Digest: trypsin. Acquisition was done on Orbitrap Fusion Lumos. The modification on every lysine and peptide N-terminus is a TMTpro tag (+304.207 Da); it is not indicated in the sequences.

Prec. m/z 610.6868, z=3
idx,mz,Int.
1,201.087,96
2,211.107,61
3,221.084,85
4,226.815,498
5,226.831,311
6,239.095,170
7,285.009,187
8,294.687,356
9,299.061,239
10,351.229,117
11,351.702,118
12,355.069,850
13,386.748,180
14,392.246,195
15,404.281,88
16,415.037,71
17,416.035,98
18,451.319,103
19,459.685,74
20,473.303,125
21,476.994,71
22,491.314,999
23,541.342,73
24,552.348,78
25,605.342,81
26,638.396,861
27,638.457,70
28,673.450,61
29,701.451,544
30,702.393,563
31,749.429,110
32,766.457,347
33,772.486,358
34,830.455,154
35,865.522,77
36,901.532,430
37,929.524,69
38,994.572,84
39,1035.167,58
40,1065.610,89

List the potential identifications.
SVPLAEVQPGM[Oxidation]LLR (confidence 0.99)

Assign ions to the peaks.
y5: 605.342
y6: 702.393
y6++: 351.702
y7: 830.455
y8: 929.524
b1: 392.246
b2: 491.314
b4: 701.451
b5: 772.486
b6: 901.532
y5-CH4SO: 541.342
y6-CH4SO: 638.396
y7-CH4SO: 766.457
y8-CH4SO: 865.522
y9-CH4SO: 994.572
y10-CH4SO: 1065.610
b2-H2O: 473.303

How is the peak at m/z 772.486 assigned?
Peak m/z 772.486 -> b5: the first 5 residues (SVPLA), charge 1+.

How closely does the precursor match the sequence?
We calculate m/z 610.6875, so the error is -1.1 ppm.

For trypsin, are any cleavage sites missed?
Missed sites: 0.